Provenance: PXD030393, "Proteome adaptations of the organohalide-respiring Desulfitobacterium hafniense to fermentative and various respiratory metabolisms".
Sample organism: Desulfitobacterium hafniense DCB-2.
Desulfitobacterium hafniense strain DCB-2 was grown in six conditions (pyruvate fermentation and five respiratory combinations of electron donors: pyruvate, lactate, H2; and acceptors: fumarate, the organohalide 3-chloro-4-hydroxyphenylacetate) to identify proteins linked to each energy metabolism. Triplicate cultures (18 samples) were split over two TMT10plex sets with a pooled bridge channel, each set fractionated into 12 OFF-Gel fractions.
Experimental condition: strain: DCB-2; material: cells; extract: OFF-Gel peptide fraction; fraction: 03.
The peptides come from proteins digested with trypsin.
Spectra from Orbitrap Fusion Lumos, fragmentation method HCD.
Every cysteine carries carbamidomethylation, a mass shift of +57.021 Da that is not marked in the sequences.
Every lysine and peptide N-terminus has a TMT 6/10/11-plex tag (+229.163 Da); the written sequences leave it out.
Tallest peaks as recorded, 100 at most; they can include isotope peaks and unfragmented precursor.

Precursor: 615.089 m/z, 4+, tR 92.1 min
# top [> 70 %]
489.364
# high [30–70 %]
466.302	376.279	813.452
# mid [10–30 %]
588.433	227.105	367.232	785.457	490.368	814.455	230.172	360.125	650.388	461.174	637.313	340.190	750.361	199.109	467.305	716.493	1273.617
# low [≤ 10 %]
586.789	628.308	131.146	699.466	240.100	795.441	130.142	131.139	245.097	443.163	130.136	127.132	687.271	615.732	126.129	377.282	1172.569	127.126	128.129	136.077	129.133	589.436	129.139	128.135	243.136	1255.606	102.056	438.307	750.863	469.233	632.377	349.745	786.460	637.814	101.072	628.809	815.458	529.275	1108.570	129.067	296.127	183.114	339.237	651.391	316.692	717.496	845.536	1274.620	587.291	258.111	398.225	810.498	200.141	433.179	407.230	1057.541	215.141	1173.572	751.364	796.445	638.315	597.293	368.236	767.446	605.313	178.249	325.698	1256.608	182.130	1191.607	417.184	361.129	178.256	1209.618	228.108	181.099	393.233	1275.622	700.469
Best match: HVPSYPM(ox)DTPELEQVLK (98%)
Formula: C105[13C]8H179N23[15N]2O33S
Monoisotopic mass: 2456.3027 Da
Intensity explained: 93%
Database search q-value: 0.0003
Source protein: Rhodanese domain protein (Dhaf_3866, B8FS94)
Organism: Desulfitobacterium hafniense
Precursor neutral mass: 2456.327 Da
Peak annotations: 101.072 is Imm-Q, 102.056 is Imm-E, 126.129 is tag reporter, 127.126 is tag reporter, 127.132 is tag reporter, 128.129 is tag reporter, 128.135 is tag reporter, 129.133 is tag reporter, 129.139 is tag reporter, 130.136 is tag reporter, 130.142 is tag reporter, 131.139 is tag reporter, 131.146 is tag reporter, 136.077 is Imm-Y, 181.099 is int(TP-H2O), 199.109 is int(TP), 215.141 is int(EL-CO), 227.105 is int(PE), 228.108 is int(PE) M+1, 230.172 is whole tag, 240.100 is int(EQ-H2O), 243.136 is int(EL), 245.097 is int(PM(ox)), 258.111 is int(EQ), 316.692 is b(4)-H2O++, 325.698 is b(4)++, 339.237 is a(1), 340.190 is int(PEL), 360.125 is int(PM(ox)D), 361.129 is int(PM(ox)D) M+1, 367.232 is b(1), 368.236 is b(1) M+1, 376.279 is y(1), 377.282 is y(1) M+1, 398.225 is b(5)-H2O++, 407.230 is b(5)++, 438.307 is a(2), 461.174 is int(PM(ox)DT), 466.302 is b(2), 467.305 is b(2) M+1, 469.233 is int(PELE), 489.364 is y(2), 490.368 is y(2) M+1, 529.275 is b(7)++, 586.789 is b(8)++, 587.291 is b(8)++ M+1, 588.433 is y(3), 589.436 is y(3) M+1, 597.293 is int(PELEQ), 628.308 is b(9)-H2O++, 628.809 is b(9)-H2O++ M+1, 632.377 is b(4)-H2O, 637.313 is b(9)++, 637.814 is b(9)++ M+1, 638.315 is b(9)++ M+2, 650.388 is b(4), 651.391 is b(4) M+1, 687.271 is int(PM(ox)DTPE), 699.466 is y(4)-NH3, 700.469 is y(4)-NH3 M+1, 716.493 is y(4), 717.496 is y(4) M+1, 750.361 is b(11)++, 750.863 is b(11)++ M+1, 751.364 is b(11)++ M+2, 785.457 is a(5), 786.460 is a(5) M+1, 795.441 is b(5)-H2O, 796.445 is b(5)-H2O M+1, 813.452 is b(5), 814.455 is b(5) M+1, 815.458 is b(5) M+2, 845.536 is y(5), 1057.541 is b(7), 1108.570 is b(8)-CH4SO, 1172.569 is b(8), 1173.572 is b(8) M+1, 1209.618 is b(9)-CH4SO, 1255.606 is b(9)-H2O, 1256.608 is b(9)-H2O M+1, 1273.617 is b(9), 1274.620 is b(9) M+1, 1275.622 is b(9) M+2